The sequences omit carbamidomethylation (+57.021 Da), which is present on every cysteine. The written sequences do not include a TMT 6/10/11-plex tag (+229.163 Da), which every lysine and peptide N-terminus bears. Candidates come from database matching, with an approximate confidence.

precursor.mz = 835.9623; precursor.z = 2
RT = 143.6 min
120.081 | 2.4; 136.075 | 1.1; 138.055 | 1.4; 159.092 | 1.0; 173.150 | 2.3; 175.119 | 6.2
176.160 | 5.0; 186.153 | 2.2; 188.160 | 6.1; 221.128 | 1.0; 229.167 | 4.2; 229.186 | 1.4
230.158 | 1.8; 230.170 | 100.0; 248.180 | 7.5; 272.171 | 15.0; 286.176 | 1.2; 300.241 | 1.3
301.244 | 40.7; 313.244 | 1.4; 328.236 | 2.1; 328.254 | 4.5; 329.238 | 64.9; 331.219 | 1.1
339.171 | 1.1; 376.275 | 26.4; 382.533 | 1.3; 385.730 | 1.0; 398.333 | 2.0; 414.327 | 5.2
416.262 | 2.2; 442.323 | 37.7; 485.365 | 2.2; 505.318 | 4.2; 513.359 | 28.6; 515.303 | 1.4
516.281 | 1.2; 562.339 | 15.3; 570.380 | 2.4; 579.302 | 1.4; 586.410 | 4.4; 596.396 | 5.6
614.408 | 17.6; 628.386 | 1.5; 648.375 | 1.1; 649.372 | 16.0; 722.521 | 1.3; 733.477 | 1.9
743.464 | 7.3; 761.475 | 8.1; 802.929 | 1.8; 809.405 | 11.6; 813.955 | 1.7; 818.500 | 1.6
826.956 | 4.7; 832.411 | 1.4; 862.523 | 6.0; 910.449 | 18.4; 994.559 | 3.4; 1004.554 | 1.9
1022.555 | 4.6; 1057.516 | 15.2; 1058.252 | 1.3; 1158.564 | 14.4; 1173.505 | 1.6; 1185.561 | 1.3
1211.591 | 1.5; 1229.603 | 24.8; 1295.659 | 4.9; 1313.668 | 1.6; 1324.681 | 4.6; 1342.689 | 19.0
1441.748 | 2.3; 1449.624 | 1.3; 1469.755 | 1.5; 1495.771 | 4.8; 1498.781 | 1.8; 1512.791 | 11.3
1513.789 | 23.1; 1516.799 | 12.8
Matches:
1. VIATFTCSGEK [99%]
PTMs: only the fixed ones; Formula: C68[13C]8H125N15[15N]2O22S; Theoretical neutral mass: 1669.9115 Da; Precursor error: -0.9 ppm; Matched intensity: 77%; Cleavages seen: 10 of 10; Organism: Homo sapiens; Measured neutral mass: 1669.910 Da; Residues the ladder does not order: none
Peak labels: immonium F = 120.081 | tag ion = 230.170 | internal-IAT = 286.176 | a_1 = 301.244 | b_1 = 329.238 | y_1 = 376.275 | a_2 = 414.327 | b_2 = 442.323 | a_3 = 485.365 | y_2 = 505.318 | b_3 = 513.359 | y_3 = 562.339 | a_4 = 586.410 | b_4-H2O = 596.396 | b_4 = 614.408 | y_4 = 649.372 | a_5 = 733.477 | b_5-H2O = 743.464 | b_5 = 761.475 | y_5 = 809.405 | prec-H2O++ = 826.956 | b_6 = 862.523 | y_6 = 910.449 | a_7 = 994.559 | b_7 = 1022.555 | y_7 = 1057.516 | y_8 = 1158.564 | y_9-H2O = 1211.591 | y_9 = 1229.603 | b_10 = 1295.659 | y_10-H2O = 1324.681 | y_10 = 1342.689

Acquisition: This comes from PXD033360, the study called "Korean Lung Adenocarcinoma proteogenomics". Taxonomy: Homo sapiens. Proteolysis was carried out with trypsin. Mass spectrometer: Q Exactive. Fragmentation method: HCD.